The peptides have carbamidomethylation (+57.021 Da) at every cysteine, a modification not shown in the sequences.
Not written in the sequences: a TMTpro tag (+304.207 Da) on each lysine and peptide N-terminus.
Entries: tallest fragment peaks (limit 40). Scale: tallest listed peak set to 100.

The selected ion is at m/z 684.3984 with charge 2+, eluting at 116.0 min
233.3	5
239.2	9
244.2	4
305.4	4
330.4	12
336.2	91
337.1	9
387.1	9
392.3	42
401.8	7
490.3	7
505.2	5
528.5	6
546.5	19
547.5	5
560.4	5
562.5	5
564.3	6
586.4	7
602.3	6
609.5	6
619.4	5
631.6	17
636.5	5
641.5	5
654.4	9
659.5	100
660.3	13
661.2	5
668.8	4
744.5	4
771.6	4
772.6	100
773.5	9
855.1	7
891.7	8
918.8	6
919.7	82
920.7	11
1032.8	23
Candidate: SPGIIFIPGY
Match confidence: 0.99
PTMs: only the fixed ones | Molecular formula: C61[13C]7H103N11[15N]2O16 | Monoisotopic mass: 1366.7821 Da | Mass error: +0.1 ppm | Share of listed intensity explained: 80% | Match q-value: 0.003 | Source protein: Palmitoyl-protein thioesterase ABHD10, mitochondrial (ABHD10, Q9NUJ1) | Position in protein: 75-84 | Stretches of unproven order: P2-G3, G9-Y10
Peak assignments: {"y2": 239.2, "y3": 336.2, "b1": 392.3, "b3": 546.5, "b4": 659.5, "b5": 772.6, "b6": 919.7, "b7": 1032.8, "b3-H2O": 528.5, "b4-H2O": 641.5, "a4": 631.6, "a5": 744.5, "a6": 891.7, "b3 isotope": 547.5, "b4 isotope": 660.3, "b5 isotope": 773.5, "b6 isotope": 920.7}

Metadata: Species of origin: Homo sapiens. The proteins had been digested by trypsin. MS/MS on Orbitrap Eclipse, fragmentation by HCD. Fragments were measured at unit resolution, so match them within 0.5 m/z.